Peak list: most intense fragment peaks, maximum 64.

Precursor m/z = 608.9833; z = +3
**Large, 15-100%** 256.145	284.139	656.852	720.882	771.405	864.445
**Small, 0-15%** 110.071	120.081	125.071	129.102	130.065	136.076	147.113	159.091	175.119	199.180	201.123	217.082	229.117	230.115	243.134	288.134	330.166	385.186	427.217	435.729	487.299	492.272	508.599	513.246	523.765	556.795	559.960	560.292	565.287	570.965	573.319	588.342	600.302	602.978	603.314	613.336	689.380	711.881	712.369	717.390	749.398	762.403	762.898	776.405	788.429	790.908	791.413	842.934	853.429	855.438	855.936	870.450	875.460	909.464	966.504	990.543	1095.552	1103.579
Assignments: y1 +R 175.119, y4 +RQN 573.319, y7 +PAE 870.450, y7++ 435.729, y8++ +L 492.272, y9++ +E 556.795, y10++ +L 613.336, y11++ +S 656.852, y12++ +Q 720.882, y13++ +T 771.405, y14++ +W 864.445, b2 +PW 284.139, b3 +T 385.186, b4 +Q 513.246, y7-NH3 853.429, y7-NH3++ 427.217, y8-NH3 966.504, y9-NH3 1095.552, y12-H2O++ 711.881, y12-NH3++ 712.369, y13-H2O++ 762.403, y13-NH3++ 762.898, y14-H2O++ 855.438, y14-NH3++ 855.936, a2 256.145, precursor-H2O+++ 602.978, int. SL 201.123, int. TQ 230.115, int. LE 243.134, int. WT 288.134, int. SLE 330.166, W immonium 159.091, precursor-H2O+++ M+1 603.314
Matches:
1. PWTQSLELPAERQNR 99%
Mods: none
Theoretical neutral mass: 1823.9278 Da
Precursor error: +0.1 ppm
Cleavages seen: 10 of 14
Order not fixed by the main ion series: P9-E11, R12-N14

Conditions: The sample: run type: standard. The data were collected using HCD fragmentation. No biological sample was used; the peptides were synthesised.